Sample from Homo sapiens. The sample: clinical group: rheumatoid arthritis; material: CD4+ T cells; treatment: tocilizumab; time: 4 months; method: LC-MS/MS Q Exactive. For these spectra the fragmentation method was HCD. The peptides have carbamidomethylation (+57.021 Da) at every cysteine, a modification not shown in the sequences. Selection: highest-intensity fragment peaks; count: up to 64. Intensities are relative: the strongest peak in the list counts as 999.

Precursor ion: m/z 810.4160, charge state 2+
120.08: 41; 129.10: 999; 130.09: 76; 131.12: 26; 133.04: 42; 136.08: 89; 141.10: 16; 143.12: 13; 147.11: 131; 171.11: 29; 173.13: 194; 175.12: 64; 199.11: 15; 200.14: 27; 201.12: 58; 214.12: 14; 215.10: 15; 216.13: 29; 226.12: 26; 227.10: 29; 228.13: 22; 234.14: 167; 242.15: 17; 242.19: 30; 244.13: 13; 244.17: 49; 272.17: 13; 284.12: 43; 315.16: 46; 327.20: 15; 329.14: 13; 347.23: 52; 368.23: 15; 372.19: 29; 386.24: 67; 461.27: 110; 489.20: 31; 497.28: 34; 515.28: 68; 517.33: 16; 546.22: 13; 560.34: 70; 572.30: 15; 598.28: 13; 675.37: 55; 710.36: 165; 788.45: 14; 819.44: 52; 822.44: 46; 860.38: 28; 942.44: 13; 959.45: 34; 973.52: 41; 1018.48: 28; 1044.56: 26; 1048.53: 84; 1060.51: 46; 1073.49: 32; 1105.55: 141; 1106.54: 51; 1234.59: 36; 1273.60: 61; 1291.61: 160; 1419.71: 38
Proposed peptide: SLKGEGPEFDVNLSK
Probability correct: 99%
PTMs: none; Chemical formula: C71H114N18O25; Mass error: -1.7 ppm; Intensity explained: 79%; Bonds covered: 12 of 14; Source protein: Neuroblast differentiation-associated protein AHNAK (AHNAK, Q09666); Position in protein: 1010-1024; Protein's organism: Homo sapiens; Order taken from the database: S1-L2, P7-E8
Explained peaks: [(120.08, "Imm-F"), (129.10, "y1-H2O"), (130.09, "y1-NH3"), (147.11, "y1"), (173.13, "a2"), (199.11, "internal PE-CO"), (200.14, "internal NL-CO"), (201.12, "b2"), (214.12, "internal VN"), (215.10, "internal DV"), (216.13, "y2-H2O"), (227.10, "internal PE"), (228.13, "internal NL"), (234.14, "y2"), (242.19, "internal LK"), (284.12, "internal EGP"), (315.16, "internal KGE"), (327.20, "internal VNL"), (329.14, "internal DVN"), (347.23, "y3"), (368.23, "b4-H2O"), (372.19, "internal KGEG"), (386.24, "b4"), (461.27, "y4"), (489.20, "internal PEFD"), (515.28, "b5"), (560.34, "y5"), (572.30, "b6"), (675.37, "y6"), (710.36, "y13++"), (822.44, "y7"), (1048.53, "y9"), (1105.55, "y10"), (1234.59, "y11"), (1273.60, "b12"), (1291.61, "y12"), (1419.71, "y13")]